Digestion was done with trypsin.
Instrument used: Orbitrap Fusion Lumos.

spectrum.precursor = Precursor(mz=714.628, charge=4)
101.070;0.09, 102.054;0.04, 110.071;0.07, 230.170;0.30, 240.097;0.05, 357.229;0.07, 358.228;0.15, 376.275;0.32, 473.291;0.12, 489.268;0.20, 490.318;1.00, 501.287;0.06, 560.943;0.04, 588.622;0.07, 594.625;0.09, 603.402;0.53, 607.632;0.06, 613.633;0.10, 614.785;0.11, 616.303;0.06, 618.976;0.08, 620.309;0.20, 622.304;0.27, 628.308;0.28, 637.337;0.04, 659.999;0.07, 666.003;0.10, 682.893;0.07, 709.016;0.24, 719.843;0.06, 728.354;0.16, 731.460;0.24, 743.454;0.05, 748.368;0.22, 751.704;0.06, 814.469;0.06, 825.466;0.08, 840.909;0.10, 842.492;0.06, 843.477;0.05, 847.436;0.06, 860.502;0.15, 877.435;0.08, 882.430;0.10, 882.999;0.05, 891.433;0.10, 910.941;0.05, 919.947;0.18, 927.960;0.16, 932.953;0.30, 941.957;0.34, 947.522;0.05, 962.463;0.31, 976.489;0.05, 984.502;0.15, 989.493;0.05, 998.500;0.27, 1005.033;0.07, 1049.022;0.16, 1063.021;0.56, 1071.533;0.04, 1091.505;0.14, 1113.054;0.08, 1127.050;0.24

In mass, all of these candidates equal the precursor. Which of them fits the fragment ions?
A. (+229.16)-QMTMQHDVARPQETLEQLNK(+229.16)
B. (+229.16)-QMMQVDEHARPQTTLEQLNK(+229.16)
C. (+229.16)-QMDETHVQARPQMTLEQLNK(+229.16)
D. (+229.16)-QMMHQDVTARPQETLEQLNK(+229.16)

Answer: B
The number of matched b and y ions is 17 for A, 30 for B, 17 for C and 18 for D.

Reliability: 0.99
Peak labels: 490.318 y2, 1063.021 b16^2+, 603.402 y3, 941.957 b14^2+, 376.275 y1, 962.463 b6, 932.953 b14-18^2+, 230.170 tag ion, 628.308 b14^3+, 998.500 b15^2+, 1127.050 b17^2+, 709.016 b16^3+, 731.460 y4, 748.368 b4, 489.268 b2, 620.309 b3, 728.354 b10^2+, 860.502 y5, 358.228 b1, 1091.505 b7, 473.291 y2-17, 614.785 b8^2+, 840.909 b12^2+, 666.003 b15^3+, 891.433 b13^2+, 882.430 b13-18^2+, 101.070 imm Q, 594.625 b13^3+, 1005.033 y15^2+, 110.071 imm H, 751.704 b17^3+, 842.492 y5-18, 847.436 b5, 719.843 b10-17^2+, 814.469 y12^2+, 989.493 b15-18^2+, 947.522 y14^2+, 843.477 y5-17, 882.999 y13^2+, 102.054 imm E, 560.943 b12^3+